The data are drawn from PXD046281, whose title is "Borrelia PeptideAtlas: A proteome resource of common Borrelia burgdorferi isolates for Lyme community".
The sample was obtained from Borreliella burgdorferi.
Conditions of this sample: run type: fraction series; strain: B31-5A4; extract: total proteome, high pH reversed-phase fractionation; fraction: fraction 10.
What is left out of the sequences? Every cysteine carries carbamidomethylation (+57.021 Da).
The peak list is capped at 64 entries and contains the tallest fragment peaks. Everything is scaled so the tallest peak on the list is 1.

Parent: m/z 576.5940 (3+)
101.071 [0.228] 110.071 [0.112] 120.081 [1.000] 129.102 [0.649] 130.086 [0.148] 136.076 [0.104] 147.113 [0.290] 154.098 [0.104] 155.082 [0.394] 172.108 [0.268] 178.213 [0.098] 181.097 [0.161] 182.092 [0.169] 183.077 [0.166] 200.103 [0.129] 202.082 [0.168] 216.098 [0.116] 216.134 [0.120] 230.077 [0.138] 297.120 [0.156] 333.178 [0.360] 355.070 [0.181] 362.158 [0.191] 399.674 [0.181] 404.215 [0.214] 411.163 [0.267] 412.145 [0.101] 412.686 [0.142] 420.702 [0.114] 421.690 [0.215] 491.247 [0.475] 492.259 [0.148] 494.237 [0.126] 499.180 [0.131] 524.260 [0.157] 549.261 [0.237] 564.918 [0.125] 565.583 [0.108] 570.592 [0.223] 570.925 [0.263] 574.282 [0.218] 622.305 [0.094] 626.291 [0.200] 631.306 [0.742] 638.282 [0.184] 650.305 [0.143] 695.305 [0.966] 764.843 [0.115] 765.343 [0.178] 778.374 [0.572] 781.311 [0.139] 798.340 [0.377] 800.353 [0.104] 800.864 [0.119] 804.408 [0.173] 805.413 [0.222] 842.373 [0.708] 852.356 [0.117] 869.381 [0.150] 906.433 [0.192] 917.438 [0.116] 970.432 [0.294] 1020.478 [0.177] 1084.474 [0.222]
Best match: QANDSKNGAFGM(ox)SAGEK
Probability correct: 99%
PTMs: oxidation on M12 | Monoisotopic mass: 1726.7581 Da | Explained intensity: 80%
Peaks accounted for:
147.113: y1+
333.178: y3+
404.215: y4+
491.247: y5+
638.282: y6+
695.305: y7+
842.373: y8+
421.690: y8++
970.432: y10+
1084.474: y11+
650.305: y13++
764.843: y15++
800.353: y16++
200.103: b2+
129.102: y1-H2O+
130.086: y1-NH3+
574.282: y6-CH4SO+
631.306: y7-CH4SO+
778.374: y8-CH4SO+
412.686: y8-H2O++
906.433: y10-CH4SO+
1020.478: y11-CH4SO+
182.092: b2-H2O+
183.077: b2-NH3+
297.120: b3-NH3+
411.163: b4-H2O+
412.145: b4-NH3+
499.180: b5-NH3+
626.291: b6-H2O+
798.340: b8-NH3+
399.674: b8-NH3++
869.381: b9-NH3+
101.071: a1+
172.108: a2+
570.592: parent-H2O+++
202.082: ND-CO internal
216.098: SAG internal
216.134: SK internal
230.077: ND internal
120.081: imm. F
492.259: y5+ isotope
570.925: parent-H2O+++ isotope
765.343: y15++ isotope
800.864: y16++ isotope